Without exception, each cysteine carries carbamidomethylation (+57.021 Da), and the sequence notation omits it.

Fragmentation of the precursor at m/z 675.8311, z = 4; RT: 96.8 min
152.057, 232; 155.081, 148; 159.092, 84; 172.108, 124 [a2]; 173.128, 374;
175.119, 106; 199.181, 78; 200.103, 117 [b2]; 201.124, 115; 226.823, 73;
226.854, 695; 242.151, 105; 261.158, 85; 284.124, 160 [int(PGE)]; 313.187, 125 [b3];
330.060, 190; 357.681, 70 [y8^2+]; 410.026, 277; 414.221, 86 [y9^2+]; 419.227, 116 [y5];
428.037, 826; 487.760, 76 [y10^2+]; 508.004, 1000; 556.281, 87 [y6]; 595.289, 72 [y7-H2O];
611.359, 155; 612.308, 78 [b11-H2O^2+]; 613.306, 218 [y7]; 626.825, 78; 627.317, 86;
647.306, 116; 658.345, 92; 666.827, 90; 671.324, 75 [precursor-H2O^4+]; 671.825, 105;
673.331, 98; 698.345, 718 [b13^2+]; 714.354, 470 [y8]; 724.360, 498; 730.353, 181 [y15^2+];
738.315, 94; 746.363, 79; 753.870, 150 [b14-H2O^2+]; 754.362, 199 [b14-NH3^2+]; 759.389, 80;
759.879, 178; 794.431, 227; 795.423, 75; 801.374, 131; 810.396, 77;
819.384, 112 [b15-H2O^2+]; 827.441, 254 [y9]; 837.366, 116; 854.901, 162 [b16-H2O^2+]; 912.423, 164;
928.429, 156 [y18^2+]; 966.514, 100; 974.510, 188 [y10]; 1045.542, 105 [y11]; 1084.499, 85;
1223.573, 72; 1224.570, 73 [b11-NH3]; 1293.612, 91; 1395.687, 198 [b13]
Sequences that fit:
* QALQGVTFHMQPGEMAFLTGHSGAGK (90%)
Mass error: +0.2 ppm
Backbone bonds with an ion: 12 of 25
Source protein: Cell division ATP-binding protein FtsE (ftsE, P0A9R9)
Location: 16-41
Species: Escherichia coli
Residues whose order the peaks leave open: Q1-A2, Q4-F8, H9-Q11, P12-G13, E14-M15, S22-K26

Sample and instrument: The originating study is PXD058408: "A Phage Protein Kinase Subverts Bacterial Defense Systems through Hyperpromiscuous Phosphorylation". Taxon: Escherichia coli. The sample: material: cells. The digestion used trypsin. Fragmented using HCD.